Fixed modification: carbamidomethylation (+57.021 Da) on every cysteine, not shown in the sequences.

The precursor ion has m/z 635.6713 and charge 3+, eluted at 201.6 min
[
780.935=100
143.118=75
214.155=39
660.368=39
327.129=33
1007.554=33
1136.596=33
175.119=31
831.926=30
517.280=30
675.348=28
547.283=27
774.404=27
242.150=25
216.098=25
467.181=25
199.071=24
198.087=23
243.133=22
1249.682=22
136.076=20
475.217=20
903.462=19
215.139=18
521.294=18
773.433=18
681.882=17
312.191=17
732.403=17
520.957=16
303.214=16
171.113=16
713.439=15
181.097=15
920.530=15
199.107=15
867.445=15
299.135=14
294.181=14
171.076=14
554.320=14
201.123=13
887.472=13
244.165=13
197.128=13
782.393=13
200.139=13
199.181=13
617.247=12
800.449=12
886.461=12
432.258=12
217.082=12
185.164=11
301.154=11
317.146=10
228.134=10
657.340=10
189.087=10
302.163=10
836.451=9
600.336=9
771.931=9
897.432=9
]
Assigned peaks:
  175.119 y1
  198.087 b3-H2O
  216.098 b3
  294.181 internal PTL-H2O
  303.214 y2
  312.191 internal PTL
  327.129 b4-H2O
  432.258 y3
  547.283 y4
  554.320 internal PTLLE
  660.368 y5
  681.882 y11++
  732.403 y12++
  771.931 y13-H2O++
  780.935 y13++
  836.451 y14-H2O++
  1007.554 y8
  1136.596 y9
  1249.682 y10
Hits: {"AGSEPTLLESFLIDEKR": "very strong, 99%"}
Modified residues: none
Precursor mass error: +1.6 ppm
Share of listed intensity explained: 38%
Backbone bonds with an ion: 12 of 16
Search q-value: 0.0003
Cleavage: one end was not made by the enzyme

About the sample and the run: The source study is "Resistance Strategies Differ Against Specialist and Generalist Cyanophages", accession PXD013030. Experimental condition: organism: Synechococcus; treatment: cyanophage infection. enzyme=trypsin. Setup: Q Exactive, HCD.